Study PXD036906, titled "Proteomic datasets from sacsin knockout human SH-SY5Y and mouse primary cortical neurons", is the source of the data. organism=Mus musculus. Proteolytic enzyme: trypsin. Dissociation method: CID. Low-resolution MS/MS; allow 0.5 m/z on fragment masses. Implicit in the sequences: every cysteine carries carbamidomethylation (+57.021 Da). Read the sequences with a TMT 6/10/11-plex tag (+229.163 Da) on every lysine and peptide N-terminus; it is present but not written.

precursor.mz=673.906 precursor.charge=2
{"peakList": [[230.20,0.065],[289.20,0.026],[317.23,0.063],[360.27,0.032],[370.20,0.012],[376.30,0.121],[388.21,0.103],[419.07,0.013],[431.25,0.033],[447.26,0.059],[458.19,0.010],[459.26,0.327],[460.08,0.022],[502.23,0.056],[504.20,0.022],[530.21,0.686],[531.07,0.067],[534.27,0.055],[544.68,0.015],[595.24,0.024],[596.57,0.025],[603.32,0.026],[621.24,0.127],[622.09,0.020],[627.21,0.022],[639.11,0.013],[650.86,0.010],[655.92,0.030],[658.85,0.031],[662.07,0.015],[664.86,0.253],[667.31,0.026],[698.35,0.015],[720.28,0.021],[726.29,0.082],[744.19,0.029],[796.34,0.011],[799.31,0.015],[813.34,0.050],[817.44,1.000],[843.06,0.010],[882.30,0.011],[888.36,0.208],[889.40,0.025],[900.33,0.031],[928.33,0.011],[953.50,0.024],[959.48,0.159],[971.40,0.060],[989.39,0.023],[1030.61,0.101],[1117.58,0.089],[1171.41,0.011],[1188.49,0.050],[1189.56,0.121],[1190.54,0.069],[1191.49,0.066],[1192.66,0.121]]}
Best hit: AASPLGSSAK
Confidence: 90%
Lower-ranked matches: ASAPLGSSAK, probability 5%
These differ by one swap of neighbours.
Intensity explained: 32%; Backbone bonds with an ion: 5 of 9; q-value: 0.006; From protein: Ribosome-binding protein 1 (Rrbp1, Q6ZPS0); Organism: Mus musculus; Residues whose order the peaks leave open: A1-S3, P4-G6
Peak assignments for the first candidate: 459.26 [b3]; 664.86 [prec-18^2]; 888.36 [y7]; 621.24 [y4]; 376.30 [y1]; 726.29 [b6]; 971.40 [b9]; 447.26 [y2]; 534.27 [y3]; 813.34 [b7]; 431.25 [a3]; 900.33 [b8]; 603.32 [y4-18]; 889.40 [y7+i]; 953.50 [b9-18]; 460.08 [b3+i]; 622.09 [y4+i]